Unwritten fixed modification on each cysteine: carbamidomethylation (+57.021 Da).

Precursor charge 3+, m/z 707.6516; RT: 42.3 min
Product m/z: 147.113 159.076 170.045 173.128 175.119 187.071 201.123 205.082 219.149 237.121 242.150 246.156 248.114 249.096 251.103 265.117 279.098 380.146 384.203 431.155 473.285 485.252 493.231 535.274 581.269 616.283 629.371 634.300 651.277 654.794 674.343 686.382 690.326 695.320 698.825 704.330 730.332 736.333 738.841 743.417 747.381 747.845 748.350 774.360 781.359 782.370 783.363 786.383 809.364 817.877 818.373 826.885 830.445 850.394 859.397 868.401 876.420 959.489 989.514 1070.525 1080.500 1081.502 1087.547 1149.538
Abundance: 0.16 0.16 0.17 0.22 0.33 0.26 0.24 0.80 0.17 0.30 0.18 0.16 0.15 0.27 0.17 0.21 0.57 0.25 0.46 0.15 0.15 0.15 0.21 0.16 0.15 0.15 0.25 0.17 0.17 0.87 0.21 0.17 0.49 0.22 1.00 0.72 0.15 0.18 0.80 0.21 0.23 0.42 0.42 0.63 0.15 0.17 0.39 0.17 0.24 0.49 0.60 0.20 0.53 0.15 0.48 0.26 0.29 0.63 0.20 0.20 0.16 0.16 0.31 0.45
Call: FVHTNWTGHGGNVSASTYDA
Probability correct: 0.90
Modifications: none | Error: -0.9 ppm | Bonds covered: 9 of 19 | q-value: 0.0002 | Protein match: 6-phosphogluconate dehydrogenase, decarboxylating (100120510, A0A7M7GBH5) | Position in protein: 463-482 | Protein's organism: Nasonia vitripennis | Precursor neutral mass: 2119.933 Da
Fragment ions: 205.082 (y2), 384.203 (b3), 485.252 (b4), 1080.500 (b9), 654.794 (b12++), 704.330 (b13++), 747.845 (b14++), 783.363 (b15++), 826.885 (b16++), 187.071 (y2-H2O), 868.401 (b7-H2O), 695.320 (b13-H2O++), 738.841 (b14-H2O++), 774.360 (b15-H2O++), 817.877 (b16-H2O++), 818.373 (b16-NH3++), 219.149 (a2), 380.146 (TYD internal), 748.350 (b14++ 13C), 1081.502 (b9 13C)

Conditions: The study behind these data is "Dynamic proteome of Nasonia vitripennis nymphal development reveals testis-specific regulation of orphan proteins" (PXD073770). The sample is from Nasonia vitripennis. Digestion of the proteins employed trypsin. What were the spectra measured on? Q Exactive HF.